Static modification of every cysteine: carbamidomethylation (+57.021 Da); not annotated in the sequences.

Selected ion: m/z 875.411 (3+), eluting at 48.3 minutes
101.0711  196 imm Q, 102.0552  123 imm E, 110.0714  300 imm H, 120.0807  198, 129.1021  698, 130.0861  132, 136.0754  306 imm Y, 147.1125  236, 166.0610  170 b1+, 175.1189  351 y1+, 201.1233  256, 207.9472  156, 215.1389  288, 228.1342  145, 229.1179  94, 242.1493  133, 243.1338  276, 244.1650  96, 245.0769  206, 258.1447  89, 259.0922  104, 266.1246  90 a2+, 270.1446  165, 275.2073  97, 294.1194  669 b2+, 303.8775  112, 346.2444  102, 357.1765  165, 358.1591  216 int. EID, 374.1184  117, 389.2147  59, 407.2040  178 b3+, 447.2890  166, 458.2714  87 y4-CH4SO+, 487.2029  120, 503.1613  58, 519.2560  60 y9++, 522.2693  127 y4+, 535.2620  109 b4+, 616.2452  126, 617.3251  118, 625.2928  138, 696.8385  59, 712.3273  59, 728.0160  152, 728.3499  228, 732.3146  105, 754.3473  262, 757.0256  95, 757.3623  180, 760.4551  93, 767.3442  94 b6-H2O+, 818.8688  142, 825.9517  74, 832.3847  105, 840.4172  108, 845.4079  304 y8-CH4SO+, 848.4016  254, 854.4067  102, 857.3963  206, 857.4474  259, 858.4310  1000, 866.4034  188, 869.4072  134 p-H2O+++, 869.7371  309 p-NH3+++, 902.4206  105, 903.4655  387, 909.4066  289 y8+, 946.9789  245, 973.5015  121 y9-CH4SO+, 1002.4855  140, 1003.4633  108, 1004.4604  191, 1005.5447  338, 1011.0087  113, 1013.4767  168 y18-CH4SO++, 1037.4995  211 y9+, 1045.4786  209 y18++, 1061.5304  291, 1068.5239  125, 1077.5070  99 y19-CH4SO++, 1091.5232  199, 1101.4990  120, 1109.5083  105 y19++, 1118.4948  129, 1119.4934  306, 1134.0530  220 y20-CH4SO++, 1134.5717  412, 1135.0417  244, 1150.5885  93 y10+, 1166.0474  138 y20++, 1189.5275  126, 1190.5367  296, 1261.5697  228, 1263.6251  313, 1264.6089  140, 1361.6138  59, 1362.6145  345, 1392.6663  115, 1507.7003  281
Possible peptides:
- [Formyl]-HQIQSYTCEIDALKGTNDSLM[Oxidation]R | weak, 40%
Precursor neutral mass: 2623.211 Da

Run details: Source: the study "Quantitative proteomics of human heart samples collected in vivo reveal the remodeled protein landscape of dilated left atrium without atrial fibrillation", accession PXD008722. Species: Homo sapiens. Experimental condition: material: right atrium biopsy; clinical group: mitral valve regurgitation; fraction: 4. Enzymatic digestion was performed using trypsin. Fragmentation: HCD; instrument: Q Exactive.